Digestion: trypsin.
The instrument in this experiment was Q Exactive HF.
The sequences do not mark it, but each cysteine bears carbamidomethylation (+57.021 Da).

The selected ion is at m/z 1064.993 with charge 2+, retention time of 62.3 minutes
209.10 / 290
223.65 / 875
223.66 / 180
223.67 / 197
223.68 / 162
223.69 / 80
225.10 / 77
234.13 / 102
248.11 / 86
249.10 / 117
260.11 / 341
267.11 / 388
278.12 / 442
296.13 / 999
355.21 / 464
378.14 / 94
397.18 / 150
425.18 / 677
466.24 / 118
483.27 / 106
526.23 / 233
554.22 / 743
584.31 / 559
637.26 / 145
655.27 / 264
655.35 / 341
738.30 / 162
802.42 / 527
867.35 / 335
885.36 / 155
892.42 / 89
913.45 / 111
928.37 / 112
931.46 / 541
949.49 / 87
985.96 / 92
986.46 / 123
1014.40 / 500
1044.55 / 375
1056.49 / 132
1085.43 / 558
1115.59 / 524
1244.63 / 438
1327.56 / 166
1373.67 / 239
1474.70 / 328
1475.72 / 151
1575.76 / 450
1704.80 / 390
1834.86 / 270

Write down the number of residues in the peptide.
19 residues long.

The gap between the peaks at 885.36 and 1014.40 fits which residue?
Delta = 129.04; match: glutamate (E) (residue mass 129.04).

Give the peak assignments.
355.21 [y3], 483.27 [y4], 584.31 [y5], 655.35 [y6], 802.42 [y7], 931.46 [y8], 1044.55 [y9], 1115.59 [y10], 1244.63 [y11], 1373.67 [y12], 1575.76 [y14], 1704.80 [y15], 985.96 [y17²⁺], 296.13 [b3], 425.18 [b4], 554.22 [b5], 655.27 [b6], 885.36 [b8], 1014.40 [b9], 1085.43 [b10], 1327.56 [b12], 466.24 [y4-NH3], 913.45 [y8-H2O], 278.12 [b3-H2O], 637.26 [b6-H2O], 738.30 [b7-H2O], 867.35 [b8-H2O], 397.18 [a4], 526.23 [a5], 209.10 [HA internal], 225.10 [SH internal], 249.10 [HE-H2O internal], 267.11 [HE internal], 986.46 [y17²⁺+i]

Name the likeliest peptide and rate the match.
ASHEETTEEAIEFATQHAK
ID confidence: almost certain
Competing matches: none found

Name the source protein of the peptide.
Pyruvate kinase (KK1_020749, A0A151UB50), residues 455 to 473.

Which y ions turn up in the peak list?
y3, y4, y5, y6, y7, y8, y9, y10, y11, y12, y14, y15 and y17.

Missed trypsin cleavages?
None present.

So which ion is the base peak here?
m/z 296.13 represents b3, namely the first 3 residues (ASH), charge 1+.